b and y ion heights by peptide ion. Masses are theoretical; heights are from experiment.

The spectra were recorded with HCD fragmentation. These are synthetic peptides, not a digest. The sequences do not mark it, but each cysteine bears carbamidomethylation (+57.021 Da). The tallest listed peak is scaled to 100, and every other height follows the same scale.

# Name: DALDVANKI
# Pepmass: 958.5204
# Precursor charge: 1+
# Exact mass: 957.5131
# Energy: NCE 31
|peak_mz|I|Annotation|
|---|---|---|
|187.071|27|b2|
|260.197|22|y2|
|300.155|33|b3|
|374.240|28|y3|
|415.182|100|b4|
|445.277|39|y4|
|514.251|36|b5|
|544.345|20|y5|
|585.288|28|b6|
|659.372|8|y6|
|699.331|4|b7|
|772.456|5|y7|
|843.493|6|y8|

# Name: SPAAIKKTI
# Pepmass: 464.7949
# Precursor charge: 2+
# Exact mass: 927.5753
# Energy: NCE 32
|peak_mz|I|Annotation|
|---|---|---|
|132.102|11|y1|
|185.092|58|b2|
|233.150|20|y2|
|256.129|42|b3|
|301.715|2|y5^2+|
|327.166|36|b4|
|337.234|7|y6^2+|
|348.724|3|b7^2+|
|361.245|28|y3|
|372.753|15|y7^2+|
|399.248|18|b8^2+|
|421.279|100|y8^2+|
|440.250|13|b5|
|489.340|32|y4|
|568.345|4|b6|
|602.424|24|y5|
|673.461|36|y6|
|696.440|11|b7|
|744.498|51|y7|
|797.488|7|b8|
|841.551|3|y8|

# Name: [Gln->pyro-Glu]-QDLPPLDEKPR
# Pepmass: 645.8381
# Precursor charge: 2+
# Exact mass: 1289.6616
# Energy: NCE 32
|peak_mz|I|Annotation|
|---|---|---|
|272.172|5|y2|
|340.150|1|b3|
|400.267|4|y3|
|427.740|11|y7^2+|
|437.203|5|b4|
|476.267|100|y8^2+|
|529.309|8|y4|
|532.809|3|y9^2+|
|644.336|8|y5|
|757.420|4|y6|
|854.473|34|y7|
|951.526|9|y8|

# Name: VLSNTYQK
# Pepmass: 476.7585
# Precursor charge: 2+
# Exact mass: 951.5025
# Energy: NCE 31
|peak_mz|I|Annotation|
|---|---|---|
|147.113|3|y1|
|213.160|20|b2|
|275.171|7|y2|
|300.192|2|b3|
|427.224|2|y7^2+|
|438.235|6|y3|
|539.282|6|y4|
|653.325|8|y5|
|740.357|100|y6|
|853.441|25|y7|

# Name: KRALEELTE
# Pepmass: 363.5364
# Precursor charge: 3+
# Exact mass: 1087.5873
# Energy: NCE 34
|peak_mz|I|Annotation|
|---|---|---|
|148.060|100|y1|
|235.166|2|b4^2+|
|249.108|12|y2|
|285.203|4|b2|
|299.687|11|b5^2+|
|356.240|4|b3|
|364.208|35|b6^2+|
|420.751|7|b7^2+|
|469.325|9|b4|
|598.367|24|b5|
|727.410|52|b6|
|840.494|6|b7|

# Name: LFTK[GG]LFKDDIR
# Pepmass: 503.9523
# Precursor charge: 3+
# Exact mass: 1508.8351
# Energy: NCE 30
|peak_mz|I|Annotation|
|---|---|---|
|175.119|7|y1|
|261.160|13|b2|
|288.203|77|y2|
|323.680|1|y5^2+|
|397.214|4|y6^2+|
|403.230|4|y3|
|453.756|1|y7^2+|
|518.257|11|y4|
|574.825|14|y8^2+|
|604.345|5|b4|
|625.349|100|y9^2+|
|646.352|9|y5|
|698.883|67|y10^2+|
|717.429|2|b5|
|793.420|14|y6|
|906.504|18|y7|